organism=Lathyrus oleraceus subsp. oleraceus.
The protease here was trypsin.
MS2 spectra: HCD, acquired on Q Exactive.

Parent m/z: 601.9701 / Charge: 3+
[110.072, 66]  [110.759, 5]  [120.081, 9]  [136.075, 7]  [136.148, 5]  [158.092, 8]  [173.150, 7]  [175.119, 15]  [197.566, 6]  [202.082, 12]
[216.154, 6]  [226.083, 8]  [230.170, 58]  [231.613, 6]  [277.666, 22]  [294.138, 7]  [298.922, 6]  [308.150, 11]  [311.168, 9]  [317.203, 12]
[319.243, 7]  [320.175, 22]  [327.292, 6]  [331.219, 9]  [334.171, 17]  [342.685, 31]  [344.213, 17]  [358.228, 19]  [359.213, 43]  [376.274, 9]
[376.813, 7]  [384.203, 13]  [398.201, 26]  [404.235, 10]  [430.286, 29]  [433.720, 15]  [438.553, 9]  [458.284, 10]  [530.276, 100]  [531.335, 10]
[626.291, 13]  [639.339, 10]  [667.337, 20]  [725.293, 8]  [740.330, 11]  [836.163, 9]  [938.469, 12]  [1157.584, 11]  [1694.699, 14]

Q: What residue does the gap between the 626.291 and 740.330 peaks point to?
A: The step is 114.039; asparagine (N) has residue mass 114.043 and matches it.

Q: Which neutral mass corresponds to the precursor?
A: That works out to 1802.888 Da: (m/z − 1.00728) × 3.

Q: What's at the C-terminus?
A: Arginine (R)

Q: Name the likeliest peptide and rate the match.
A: {"[TMT6plex]-NADHQAVVNSNYSR": "99%"}

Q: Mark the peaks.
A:
175.12  y1
626.29  y5
740.33  y6
938.47  y8
344.21  b1
530.28  b3
667.34  b4
334.17  b4^2+
398.20  b5^2+
433.72  b6^2+
158.09  y1-17
639.34  a4
202.08  NS internal
110.07  H immonium
136.08  Y immonium
230.17  cleaved tag

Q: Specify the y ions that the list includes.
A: y1, y5, y6 and y8.

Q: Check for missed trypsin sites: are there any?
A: None present.